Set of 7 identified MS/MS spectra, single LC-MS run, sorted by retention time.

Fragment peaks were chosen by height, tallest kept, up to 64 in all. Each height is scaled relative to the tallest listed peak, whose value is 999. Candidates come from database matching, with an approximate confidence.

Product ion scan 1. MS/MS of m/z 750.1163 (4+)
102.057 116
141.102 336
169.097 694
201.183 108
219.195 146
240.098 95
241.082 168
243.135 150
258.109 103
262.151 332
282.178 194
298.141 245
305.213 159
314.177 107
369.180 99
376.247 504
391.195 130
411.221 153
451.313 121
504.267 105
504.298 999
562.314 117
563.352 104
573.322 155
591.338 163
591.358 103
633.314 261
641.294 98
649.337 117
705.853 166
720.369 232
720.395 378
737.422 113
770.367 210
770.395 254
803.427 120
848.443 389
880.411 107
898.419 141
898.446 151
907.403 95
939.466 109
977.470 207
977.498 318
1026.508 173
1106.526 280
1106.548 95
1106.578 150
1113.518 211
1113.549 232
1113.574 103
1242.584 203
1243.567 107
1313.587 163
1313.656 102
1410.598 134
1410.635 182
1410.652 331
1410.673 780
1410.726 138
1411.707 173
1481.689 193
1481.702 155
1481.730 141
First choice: (itraq8)-AQSEQEEPALEAPAESQQHEIESR
Match probability: 99%
Explained peaks: {"y2": 262.151, "EPA internal": 298.141, "whole tag": 305.213, "EAPA internal": 369.180, "b1": 376.247, "y3": 391.195, "EPAL internal": 411.221, "a3": 563.352, "b3-H2O": 573.322, "b3": 591.338, "y5": 633.314, "PAESQQ internal": 641.294, "b4": 720.395, "y6": 770.367, "b5": 848.443, "y7-H2O": 880.411, "y7": 898.446, "b6": 977.498, "y8": 1026.508, "b7": 1106.526, "y9": 1113.518, "y10": 1242.584, "y11": 1313.587, "y12": 1410.652, "y13": 1481.702}

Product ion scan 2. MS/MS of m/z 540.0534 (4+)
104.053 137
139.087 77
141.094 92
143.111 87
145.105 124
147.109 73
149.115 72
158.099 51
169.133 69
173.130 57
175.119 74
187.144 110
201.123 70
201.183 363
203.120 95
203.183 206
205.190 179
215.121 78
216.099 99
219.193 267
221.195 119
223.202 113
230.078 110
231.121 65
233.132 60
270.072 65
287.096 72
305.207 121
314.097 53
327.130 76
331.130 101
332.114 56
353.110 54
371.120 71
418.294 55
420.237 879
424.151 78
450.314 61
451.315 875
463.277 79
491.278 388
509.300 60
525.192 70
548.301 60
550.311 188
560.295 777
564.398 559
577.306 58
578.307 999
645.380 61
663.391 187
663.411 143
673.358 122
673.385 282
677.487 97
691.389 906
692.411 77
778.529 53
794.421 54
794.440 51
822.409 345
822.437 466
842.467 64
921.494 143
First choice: (itraq8)-DASLMVTNDGATILK(itraq8)
Match probability: 99%
Explained peaks: {"imm M": 104.053, "SL internal": 201.123, "ND internal": 230.078, "NDG internal": 287.096, "b1": 420.237, "y1": 451.315, "a2": 463.277, "b2": 491.278, "a3": 550.311, "b3-H2O": 560.295, "y2": 564.398, "b3": 578.307, "a4": 663.391, "b4-H2O": 673.385, "y3": 677.487, "b4": 691.389, "y4": 778.529, "b6": 921.494}

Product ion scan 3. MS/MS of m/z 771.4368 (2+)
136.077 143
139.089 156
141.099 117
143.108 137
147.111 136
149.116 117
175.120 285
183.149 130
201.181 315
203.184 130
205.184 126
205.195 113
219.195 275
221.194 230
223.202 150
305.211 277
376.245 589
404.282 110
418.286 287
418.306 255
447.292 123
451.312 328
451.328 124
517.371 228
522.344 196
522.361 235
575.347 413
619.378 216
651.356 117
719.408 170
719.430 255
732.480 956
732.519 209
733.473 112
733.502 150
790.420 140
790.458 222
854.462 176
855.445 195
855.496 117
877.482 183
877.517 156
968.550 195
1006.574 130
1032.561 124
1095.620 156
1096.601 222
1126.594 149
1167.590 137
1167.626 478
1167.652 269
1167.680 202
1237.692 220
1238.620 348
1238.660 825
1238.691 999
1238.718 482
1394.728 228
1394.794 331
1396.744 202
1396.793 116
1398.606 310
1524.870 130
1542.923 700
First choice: (itraq8)-AAQLGFGGVYVR
Match probability: 90%
Explained peaks: {"imm Y": 136.077, "y1": 175.120, "b2": 447.292, "b3": 575.347, "y8": 854.462, "b8": 1006.574}

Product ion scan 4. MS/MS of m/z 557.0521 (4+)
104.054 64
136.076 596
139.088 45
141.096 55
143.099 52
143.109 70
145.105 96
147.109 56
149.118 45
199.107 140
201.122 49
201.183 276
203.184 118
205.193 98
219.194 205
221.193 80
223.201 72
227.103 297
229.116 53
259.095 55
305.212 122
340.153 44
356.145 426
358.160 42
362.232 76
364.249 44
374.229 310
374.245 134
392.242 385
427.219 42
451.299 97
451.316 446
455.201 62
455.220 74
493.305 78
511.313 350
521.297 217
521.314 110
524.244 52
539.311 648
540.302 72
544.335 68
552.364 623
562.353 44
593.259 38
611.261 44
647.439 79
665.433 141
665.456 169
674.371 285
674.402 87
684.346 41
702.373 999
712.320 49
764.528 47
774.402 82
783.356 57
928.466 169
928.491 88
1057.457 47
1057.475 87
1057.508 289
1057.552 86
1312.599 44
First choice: (itraq8)-SFYPEEVSSMVLTK(itraq8)
Match probability: 99%
Explained peaks: {"imm M": 104.054, "imm Y": 136.076, "PE-CO internal": 199.107, "EV-CO internal": 201.122, "PE internal": 227.103, "EV internal": 229.116, "whole tag": 305.212, "PEE internal": 356.145, "EEV internal": 358.160, "a1": 364.249, "y4-NH3++": 374.245, "b1": 392.242, "y1": 451.316, "a2": 511.313, "b2-H2O": 521.297, "b2": 539.311, "y2": 552.364, "y3-H2O": 647.439, "a3": 674.371, "b3": 702.373, "b5": 928.466, "b6": 1057.508}

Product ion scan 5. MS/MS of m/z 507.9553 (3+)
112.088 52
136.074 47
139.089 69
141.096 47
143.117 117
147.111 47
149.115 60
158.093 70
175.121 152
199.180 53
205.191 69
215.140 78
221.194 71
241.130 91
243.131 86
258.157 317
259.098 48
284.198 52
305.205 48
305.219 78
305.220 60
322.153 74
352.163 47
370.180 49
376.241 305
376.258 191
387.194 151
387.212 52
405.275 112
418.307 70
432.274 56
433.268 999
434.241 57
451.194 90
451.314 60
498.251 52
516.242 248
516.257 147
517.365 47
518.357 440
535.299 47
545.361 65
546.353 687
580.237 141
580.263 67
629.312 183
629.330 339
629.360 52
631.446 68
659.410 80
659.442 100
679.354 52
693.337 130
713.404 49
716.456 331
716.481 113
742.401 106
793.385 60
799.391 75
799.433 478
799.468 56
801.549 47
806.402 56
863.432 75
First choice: (itraq8)-AGLLGLLEEM(ox)R
Match probability: 99%
Explained peaks: {"imm R-NH3": 112.088, "y1-NH3": 158.093, "y1": 175.121, "LE-CO internal": 215.140, "LE internal": 243.131, "y2-CH4SO": 258.157, "GLL internal": 284.198, "y2": 322.153, "y3-CH4SO": 387.194, "a2": 405.275, "b2": 433.268, "y3": 451.194, "y4-CH4SO": 516.242, "a3": 518.357, "b3": 546.353, "y4": 580.237, "a4": 631.446, "b4": 659.442, "b5": 716.456, "y6-CH4SO": 742.401, "y7-CH4SO": 799.433, "y6": 806.402, "y7": 863.432}

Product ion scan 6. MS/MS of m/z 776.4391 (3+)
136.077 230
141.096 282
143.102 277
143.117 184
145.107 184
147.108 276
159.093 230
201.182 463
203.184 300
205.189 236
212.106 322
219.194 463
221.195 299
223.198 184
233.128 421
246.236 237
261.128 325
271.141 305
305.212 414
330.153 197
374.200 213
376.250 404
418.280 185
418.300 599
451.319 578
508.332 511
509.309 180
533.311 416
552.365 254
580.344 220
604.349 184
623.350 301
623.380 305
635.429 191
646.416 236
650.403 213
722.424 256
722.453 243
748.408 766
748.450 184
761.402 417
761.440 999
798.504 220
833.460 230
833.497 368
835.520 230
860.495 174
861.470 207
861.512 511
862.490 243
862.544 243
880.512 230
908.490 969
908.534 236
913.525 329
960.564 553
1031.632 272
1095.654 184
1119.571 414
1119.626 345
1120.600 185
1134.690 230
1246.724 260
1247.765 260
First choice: (itraq8)-LDLDFPNLPYLVDGK(itraq8)
Match probability: 95%
Explained peaks: {"imm Y": 136.077, "whole tag": 305.212, "b1": 418.300, "y1": 451.319, "y2": 508.332, "b3": 646.416, "y4": 722.424, "b4": 761.440, "y5": 835.520, "a5": 880.512, "b5": 908.490, "y7": 1095.654}

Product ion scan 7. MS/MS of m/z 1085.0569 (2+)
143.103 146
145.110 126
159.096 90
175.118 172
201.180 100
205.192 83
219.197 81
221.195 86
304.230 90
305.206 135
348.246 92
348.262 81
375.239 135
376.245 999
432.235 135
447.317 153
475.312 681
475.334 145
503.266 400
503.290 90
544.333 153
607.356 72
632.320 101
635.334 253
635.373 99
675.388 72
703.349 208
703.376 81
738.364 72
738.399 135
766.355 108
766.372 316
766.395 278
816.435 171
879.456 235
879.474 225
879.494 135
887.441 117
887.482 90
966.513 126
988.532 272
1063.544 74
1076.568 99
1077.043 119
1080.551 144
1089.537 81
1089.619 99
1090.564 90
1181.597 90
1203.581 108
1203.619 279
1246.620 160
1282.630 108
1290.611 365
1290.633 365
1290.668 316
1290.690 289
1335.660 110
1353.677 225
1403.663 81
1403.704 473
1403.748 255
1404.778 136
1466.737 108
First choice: (itraq8)-AVC(cam)MLSNTTAIAEAWAR
Match probability: 99%
Explained peaks: {"y1": 175.118, "b1": 376.245, "y3": 432.235, "a2": 447.317, "b2": 475.312, "y4": 503.266, "a3": 607.356, "y5": 632.320, "y6": 703.349, "b4": 766.395, "y7": 816.435, "b5": 879.474, "y8": 887.482, "b6": 966.513, "y9": 988.532, "b7": 1080.551, "b8": 1181.597, "y11": 1203.619, "b9": 1282.630, "y12": 1290.633, "b10-H2O": 1335.660, "b10": 1353.677, "y13": 1403.748, "b11": 1466.737}

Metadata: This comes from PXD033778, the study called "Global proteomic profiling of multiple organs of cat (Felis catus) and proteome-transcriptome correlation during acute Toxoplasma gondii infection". Sample species: Felis catus. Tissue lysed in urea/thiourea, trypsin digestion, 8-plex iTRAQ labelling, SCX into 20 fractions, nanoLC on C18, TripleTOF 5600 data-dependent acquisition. Conditions of this sample: time: 7 days post-infection. For digestion, trypsin was used. The experiment used TripleTOF 5600 as its mass spectrometer.